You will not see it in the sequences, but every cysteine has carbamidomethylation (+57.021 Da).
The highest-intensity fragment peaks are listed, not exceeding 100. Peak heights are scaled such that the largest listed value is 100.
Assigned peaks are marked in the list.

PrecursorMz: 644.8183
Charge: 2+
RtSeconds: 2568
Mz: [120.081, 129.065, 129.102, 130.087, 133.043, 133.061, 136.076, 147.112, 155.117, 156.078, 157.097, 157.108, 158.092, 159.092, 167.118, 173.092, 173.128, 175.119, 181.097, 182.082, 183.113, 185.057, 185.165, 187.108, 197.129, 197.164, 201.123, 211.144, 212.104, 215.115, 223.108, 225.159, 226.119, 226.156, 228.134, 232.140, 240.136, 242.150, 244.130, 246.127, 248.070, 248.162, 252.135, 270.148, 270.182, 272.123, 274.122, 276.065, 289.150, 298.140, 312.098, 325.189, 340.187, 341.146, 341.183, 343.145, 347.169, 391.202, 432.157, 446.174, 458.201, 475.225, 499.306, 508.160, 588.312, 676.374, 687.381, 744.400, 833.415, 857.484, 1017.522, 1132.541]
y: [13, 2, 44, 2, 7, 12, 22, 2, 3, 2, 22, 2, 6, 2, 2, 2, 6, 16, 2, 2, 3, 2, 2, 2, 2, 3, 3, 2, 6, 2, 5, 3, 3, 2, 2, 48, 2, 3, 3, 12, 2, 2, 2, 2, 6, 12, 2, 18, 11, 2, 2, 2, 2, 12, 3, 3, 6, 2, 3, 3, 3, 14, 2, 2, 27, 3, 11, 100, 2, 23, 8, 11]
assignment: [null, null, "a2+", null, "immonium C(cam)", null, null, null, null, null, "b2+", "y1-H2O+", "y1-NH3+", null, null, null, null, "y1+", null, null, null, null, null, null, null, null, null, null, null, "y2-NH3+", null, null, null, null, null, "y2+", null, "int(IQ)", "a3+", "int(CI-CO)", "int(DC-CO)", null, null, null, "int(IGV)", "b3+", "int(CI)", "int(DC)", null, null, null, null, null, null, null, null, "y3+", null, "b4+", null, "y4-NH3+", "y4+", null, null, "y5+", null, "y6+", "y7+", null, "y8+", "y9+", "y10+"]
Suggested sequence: GVDCIGVIQDGR [confident]
Mods: only the fixed ones | Molecular formula: C52H89N17O19S | Theoretical neutral mass: 1287.6241 Da | Matched intensity: 71% | Order not shown by the fragments: G1-V2

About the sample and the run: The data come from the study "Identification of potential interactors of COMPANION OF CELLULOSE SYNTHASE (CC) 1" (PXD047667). The specimen is from Arabidopsis thaliana. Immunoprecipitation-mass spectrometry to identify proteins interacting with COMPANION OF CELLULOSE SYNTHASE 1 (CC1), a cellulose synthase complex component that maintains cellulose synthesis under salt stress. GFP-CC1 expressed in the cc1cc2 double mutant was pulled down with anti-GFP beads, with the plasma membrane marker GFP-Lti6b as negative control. Recorded for this sample: material: seedlings; time: 10 days growth; medium: liquid half-strength Murashige and Skoog with 1% sucrose; extract: microsomal fraction, anti-GFP immunoprecipitation. Digestion protease: trypsin. Data were collected with HCD fragmentation on Q Exactive HF.